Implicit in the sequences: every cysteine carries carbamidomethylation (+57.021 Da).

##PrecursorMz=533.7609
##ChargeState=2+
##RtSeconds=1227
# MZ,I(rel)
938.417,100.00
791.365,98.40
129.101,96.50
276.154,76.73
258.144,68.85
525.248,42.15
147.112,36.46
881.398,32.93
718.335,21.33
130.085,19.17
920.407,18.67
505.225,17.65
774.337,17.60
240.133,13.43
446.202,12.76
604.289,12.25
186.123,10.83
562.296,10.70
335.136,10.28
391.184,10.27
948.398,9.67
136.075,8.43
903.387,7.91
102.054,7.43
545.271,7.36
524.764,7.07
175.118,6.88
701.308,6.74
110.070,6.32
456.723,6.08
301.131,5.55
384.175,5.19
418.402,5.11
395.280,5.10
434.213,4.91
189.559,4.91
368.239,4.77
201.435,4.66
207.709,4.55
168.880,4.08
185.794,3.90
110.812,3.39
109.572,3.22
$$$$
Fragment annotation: 147.112 [y(1)], 276.154 [y(2)], 391.184 [y(3)], 505.225 [y(4)], 604.289 [y(5)], 718.335 [y(6)], 881.398 [y(7)], 938.417 [y(8)], 186.123 [b(2)], 562.296 [b(5)], 791.365 [b(7)], 920.407 [b(8)], 129.101 [y(1)-H2O], 130.085 [y(1)-NH3], 258.144 [y(2)-H2O], 701.308 [y(6)-NH3], 446.202 [b(4)-NH3], 545.271 [b(5)-NH3], 774.337 [b(7)-NH3], 903.387 [b(8)-NH3], 525.248 [prec-NH3²⁺], 335.136 [internal GYN], 102.054 [Imm-E], 136.075 [Imm-Y]
Best match: KGYNVNDEK
Certainty: 99%
Modifications: none
Monoisotopic mass: 1065.5091 Da
Explained intensity: 87%
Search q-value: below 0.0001
Neutral mass: 1065.507 Da

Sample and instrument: Sample species: Homo sapiens. Sample details: material: retinal pigment epithelium, organelle-enriched fraction; clinical group: no AMD (Minnesota Grading System stage 1). The protease here was trypsin. Recorded on Orbitrap Fusion Lumos.